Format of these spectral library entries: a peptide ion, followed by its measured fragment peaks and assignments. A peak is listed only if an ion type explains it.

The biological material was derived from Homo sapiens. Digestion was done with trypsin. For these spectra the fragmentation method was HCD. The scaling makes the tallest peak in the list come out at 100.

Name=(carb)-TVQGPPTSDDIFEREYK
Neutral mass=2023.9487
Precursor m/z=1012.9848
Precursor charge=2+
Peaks
120.081 = 8 immonium F
127.087 = 18 int(GP-CO)
129.103 = 15 y1-H2O
130.087 = 14 y1-NH3
136.076 = 11 immonium Y
145.061 = 10 b1
147.113 = 20 y1
155.081 = 9 int(GP)
186.087 = 15 int(QG)
226.119 = 59 b2-H2O
228.134 = 21 int(VQ)
310.180 = 46 y2
372.192 = 19 b3
429.210 = 26 b4
790.369 = 20 y13-NH3^2
798.883 = 76 y13^2
827.399 = 46 y14^2
871.431 = 31 y6
882.909 = 54 y15-NH3^2
940.950 = 25 y16^2
984.512 = 17 y7
1004.477 = 75 parent-NH3^2
1004.972 = 100 parent-NH3^2+i
1099.548 = 30 y8
1214.574 = 19 y9
1301.588 = 17 b12
1499.692 = 27 y12
1500.702 = 27 y12+i
1596.764 = 51 y13
1597.777 = 65 y13+i
1653.762 = 68 y14
//
Reliability: 99%